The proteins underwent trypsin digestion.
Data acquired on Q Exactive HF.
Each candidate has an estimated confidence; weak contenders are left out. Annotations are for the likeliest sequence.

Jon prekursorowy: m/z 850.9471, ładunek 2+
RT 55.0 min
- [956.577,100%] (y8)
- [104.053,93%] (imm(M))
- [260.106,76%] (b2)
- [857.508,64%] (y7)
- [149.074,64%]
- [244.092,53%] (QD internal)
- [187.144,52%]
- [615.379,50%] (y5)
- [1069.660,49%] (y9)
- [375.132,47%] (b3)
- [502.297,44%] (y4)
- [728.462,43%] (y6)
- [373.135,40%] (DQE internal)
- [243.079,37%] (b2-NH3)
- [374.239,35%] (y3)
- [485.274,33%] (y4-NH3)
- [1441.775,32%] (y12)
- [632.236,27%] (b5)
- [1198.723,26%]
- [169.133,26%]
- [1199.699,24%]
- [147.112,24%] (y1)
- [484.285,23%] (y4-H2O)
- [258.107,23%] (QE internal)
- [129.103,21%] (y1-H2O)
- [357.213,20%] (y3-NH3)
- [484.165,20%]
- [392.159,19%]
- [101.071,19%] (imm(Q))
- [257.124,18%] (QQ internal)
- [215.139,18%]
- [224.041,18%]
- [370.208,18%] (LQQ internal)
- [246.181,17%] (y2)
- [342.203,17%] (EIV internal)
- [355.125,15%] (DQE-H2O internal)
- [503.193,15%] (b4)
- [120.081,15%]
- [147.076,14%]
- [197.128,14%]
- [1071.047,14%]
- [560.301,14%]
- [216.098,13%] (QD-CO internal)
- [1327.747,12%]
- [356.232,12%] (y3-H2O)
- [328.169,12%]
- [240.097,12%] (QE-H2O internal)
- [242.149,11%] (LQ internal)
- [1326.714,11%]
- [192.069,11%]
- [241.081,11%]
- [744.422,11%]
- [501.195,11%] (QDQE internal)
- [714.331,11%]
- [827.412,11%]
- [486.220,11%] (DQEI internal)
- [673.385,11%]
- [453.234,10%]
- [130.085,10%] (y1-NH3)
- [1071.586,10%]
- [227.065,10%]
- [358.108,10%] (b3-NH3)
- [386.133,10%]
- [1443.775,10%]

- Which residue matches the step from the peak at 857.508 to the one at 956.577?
  Spacing 99.069 -> valine (V), residue mass 99.068.

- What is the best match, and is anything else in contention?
  MQDQEIVELLQQVK, confident, 99%

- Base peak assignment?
  The annotation at m/z 956.577 is y8, which stands for the last 8 residues (VELLQQVK), charge 1+.

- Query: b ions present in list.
  b2, b3, b4 and b5.